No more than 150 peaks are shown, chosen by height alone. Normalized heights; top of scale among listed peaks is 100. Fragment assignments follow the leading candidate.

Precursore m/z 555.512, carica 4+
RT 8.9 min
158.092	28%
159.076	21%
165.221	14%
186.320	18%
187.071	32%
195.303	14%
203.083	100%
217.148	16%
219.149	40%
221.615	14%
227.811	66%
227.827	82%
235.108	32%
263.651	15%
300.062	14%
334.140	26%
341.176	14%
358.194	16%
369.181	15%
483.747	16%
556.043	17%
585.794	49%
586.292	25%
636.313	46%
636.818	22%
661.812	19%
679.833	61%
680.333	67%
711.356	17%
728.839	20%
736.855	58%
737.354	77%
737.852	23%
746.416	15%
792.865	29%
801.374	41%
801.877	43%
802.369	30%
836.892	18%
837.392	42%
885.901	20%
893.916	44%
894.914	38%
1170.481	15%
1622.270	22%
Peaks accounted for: y13++ iso1 737.354, y12++ iso1 680.333, y12++ 679.833, y13++ 736.855, y10++ 585.794, y11++ 636.313, y16++ 893.916, y14++ iso1 801.877, y14++ 801.374, b2 187.071, y14-NH3++ 792.865, y1-NH3 158.092, b3 334.140, y10++ iso1 586.292, y13++ iso2 737.852, y11++ iso1 636.818, a2 159.076, y15++ 836.892, y6++ 358.194, y8++ 483.747
Best candidate: ADFVNAENSTGFHNPREASR - very strong, 99%
Monoisotopic mass: 2218.0152 Da | Cleavages seen: 11 of 19 | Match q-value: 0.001 | Precursor neutral mass: 2218.019 Da

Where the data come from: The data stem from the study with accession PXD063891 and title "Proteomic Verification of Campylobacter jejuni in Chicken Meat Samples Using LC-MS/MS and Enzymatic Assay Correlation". Species sampled: Campylobacter jejuni. Proteins were digested with trypsin. Tandem mass spectra were obtained on Orbitrap Exploris 240.